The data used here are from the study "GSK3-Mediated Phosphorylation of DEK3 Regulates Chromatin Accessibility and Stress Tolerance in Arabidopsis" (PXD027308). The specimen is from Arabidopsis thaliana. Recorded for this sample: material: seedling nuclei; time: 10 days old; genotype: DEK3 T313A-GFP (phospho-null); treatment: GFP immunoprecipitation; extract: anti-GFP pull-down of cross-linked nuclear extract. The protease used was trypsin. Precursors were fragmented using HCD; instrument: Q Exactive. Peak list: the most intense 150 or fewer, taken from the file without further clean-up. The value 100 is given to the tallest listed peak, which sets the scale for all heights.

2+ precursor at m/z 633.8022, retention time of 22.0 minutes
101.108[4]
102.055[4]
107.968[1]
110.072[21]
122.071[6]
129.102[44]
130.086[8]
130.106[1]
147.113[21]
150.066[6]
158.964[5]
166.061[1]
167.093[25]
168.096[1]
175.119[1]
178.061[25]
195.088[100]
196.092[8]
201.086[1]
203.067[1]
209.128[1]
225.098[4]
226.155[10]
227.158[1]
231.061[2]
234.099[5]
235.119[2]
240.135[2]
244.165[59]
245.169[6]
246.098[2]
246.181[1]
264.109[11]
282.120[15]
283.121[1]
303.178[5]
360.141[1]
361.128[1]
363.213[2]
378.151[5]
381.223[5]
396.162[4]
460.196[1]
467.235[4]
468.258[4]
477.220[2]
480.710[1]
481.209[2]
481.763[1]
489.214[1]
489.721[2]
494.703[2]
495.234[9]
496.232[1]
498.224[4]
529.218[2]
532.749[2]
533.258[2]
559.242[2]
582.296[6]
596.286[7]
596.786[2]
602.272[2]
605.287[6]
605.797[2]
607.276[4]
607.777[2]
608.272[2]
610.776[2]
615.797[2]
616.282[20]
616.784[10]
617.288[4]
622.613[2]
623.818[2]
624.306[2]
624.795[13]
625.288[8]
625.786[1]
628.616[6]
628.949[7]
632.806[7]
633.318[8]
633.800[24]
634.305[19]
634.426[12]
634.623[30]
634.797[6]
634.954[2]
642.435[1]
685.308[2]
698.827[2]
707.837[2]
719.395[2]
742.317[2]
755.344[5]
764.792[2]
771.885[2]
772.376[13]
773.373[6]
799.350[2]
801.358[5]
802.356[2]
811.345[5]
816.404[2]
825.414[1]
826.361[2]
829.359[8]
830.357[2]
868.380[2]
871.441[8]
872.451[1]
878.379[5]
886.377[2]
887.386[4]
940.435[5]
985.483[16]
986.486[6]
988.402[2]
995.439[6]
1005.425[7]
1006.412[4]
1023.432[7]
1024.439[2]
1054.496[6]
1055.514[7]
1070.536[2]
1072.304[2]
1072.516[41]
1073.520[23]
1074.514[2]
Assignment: GHSNVW[+3.9949]NSHPK, strong
Modified residues: oxidation to kynurenine on W6; Elemental formula: C54H79N19O17; Calculated mass: 1265.5901 Da; Error: -0.2 ppm; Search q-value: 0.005; Neutral mass: 1265.590 Da; Residues whose order the peaks leave open: none
Assigned peaks: imm K 101.108, imm H 110.072, y1-H2O 129.102, y1-NH3 130.086, y1-H2O isotope 130.106, y1 147.113, a2 167.093, a2 isotope 168.096, b2 195.088, b2 isotope 196.092, internal-HS 225.098, y2-H2O 226.155, y2-H2O isotope 227.158, internal-HP 235.119, y2 244.165, y2 isotope 245.169, b3-H2O 264.109, b3 282.120, b3 isotope 283.121, y3-H2O 363.213, b4-H2O 378.151, y3 381.223, b4 396.162, a5 467.235, y4 468.258, b5-H2O 477.220, b5 495.234, b5 isotope 496.232, internal-W[+3.9949]NSH 529.218, y5 582.296, y10-H2O 2+ 596.286, y10-H2O 2+ isotope 596.786, y10 2+ 605.287, precursor-H2O 2+ 624.795, precursor-NH3 2+ 625.288, precursor-NH3 2+ isotope 625.786, precursor 2+ 633.800, precursor 2+ isotope 634.305, b6 685.308, y6-NH3 755.344, y6 772.376, y6 isotope 773.373, b7 799.350, b8-H2O 868.380, y7 871.441, y7 isotope 872.451, b8 886.377, y8 985.483, y8 isotope 986.486, a9 995.439, b9-H2O 1005.425, b9-NH3 1006.412, b9 1023.432, b9 isotope 1024.439, y9-H2O 1054.496, y9 1072.516, y9 isotope 1073.520, y9 2nd isotope 1074.514